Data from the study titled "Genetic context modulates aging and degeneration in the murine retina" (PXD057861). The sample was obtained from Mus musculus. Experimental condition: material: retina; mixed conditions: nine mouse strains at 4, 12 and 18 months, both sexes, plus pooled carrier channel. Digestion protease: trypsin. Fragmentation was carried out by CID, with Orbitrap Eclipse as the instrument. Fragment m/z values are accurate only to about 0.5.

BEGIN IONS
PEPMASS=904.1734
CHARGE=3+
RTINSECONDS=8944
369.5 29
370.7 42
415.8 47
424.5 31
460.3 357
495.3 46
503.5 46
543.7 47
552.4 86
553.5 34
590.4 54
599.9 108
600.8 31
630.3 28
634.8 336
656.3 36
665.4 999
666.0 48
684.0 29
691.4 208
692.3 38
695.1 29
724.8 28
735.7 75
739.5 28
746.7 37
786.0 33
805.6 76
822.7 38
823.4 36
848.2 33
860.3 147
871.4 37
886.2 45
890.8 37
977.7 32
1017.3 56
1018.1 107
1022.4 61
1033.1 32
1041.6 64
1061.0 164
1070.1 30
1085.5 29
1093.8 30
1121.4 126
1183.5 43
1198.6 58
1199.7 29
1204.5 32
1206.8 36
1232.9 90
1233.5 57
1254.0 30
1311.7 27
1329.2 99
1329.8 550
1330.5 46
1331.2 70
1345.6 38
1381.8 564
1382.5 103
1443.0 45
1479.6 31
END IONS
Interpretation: [TMTpro]-DSLDLASDFLPPIK[TMTpro]ETDLL
Assignment confidence: 99%
Mods: a TMTpro tag on the N-terminus and a TMTpro tag on K14 | Calculated monoisotopic mass: 2709.4974 Da | Precursor error: +0.4 ppm | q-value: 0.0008
Ions assigned: 590.4 y5, 1232.9 y8, 1329.8 y9, 665.4 y9++, 1443.0 y10, 460.3 b6++, 1121.4 b8, 634.8 b9++, 1381.8 b10, 691.4 b10++, 1061.0 b14++